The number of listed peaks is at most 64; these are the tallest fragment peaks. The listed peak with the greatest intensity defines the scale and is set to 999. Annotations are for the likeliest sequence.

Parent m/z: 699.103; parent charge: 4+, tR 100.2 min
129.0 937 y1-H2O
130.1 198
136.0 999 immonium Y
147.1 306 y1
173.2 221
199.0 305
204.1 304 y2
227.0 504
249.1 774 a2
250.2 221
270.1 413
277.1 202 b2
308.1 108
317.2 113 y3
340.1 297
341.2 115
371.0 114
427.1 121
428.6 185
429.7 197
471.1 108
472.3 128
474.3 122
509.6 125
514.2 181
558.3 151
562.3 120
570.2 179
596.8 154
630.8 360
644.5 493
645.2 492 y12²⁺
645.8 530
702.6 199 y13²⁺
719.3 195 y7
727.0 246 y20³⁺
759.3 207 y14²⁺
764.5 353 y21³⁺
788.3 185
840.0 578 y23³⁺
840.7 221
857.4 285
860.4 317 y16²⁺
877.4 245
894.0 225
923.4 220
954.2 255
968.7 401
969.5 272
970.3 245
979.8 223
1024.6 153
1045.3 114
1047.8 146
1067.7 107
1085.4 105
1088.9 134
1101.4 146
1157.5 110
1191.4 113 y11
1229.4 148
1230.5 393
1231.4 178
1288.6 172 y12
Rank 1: YLPELMAEKDSLDPSFTHAMSLLGK
Certainty: 99%
Mods: none
Explained intensity: 39%
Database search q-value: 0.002
Order taken from the database: Y1-L2, P3-E4, M6-K9, D10-S11, S15-H18, A19-L22

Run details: The sample was obtained from Xenopus laevis. The sample: material: egg extract; extract: biotinylated H3.3 N-terminal tail peptide pull-down, streptavidin beads. The protease here was trypsin. The peptide ions were fragmented by HCD; the mass spectrometer was Orbitrap Fusion. The fragment scans are low resolution (about ±0.5 m/z).